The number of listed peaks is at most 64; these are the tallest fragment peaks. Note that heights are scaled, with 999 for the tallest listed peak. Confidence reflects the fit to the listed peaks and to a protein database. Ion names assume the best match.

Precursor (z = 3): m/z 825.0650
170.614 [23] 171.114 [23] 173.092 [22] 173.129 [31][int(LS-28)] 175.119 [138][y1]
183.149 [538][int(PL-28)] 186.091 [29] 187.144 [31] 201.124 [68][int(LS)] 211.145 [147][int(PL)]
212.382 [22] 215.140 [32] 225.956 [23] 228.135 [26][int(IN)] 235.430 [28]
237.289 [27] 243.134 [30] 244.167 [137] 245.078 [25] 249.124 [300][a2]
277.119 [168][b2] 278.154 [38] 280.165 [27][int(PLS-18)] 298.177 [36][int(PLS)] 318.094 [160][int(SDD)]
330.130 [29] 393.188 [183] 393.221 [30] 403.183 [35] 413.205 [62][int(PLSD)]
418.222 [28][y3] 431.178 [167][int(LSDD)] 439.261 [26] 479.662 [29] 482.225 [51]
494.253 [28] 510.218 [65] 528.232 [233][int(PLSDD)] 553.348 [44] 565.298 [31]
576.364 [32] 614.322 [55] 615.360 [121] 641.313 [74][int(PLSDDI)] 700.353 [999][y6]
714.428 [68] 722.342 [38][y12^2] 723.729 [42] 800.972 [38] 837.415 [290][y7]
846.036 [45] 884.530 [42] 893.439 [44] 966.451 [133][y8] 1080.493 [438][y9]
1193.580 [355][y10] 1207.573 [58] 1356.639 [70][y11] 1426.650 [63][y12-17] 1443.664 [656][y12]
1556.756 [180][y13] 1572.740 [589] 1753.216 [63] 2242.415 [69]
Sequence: FEPLSDDIISYINEHPNAGWR 0.99
Molecular formula: C112H161N29O35; Mass error: +0.9 ppm; Bond coverage: 11 of 20; Observed mass: 2472.173 Da

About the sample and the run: Sample: Schistosoma mansoni. Sample details: material: esophageal fragment; time: adult, 45 days after mouse infection. Protease for the digest: trypsin.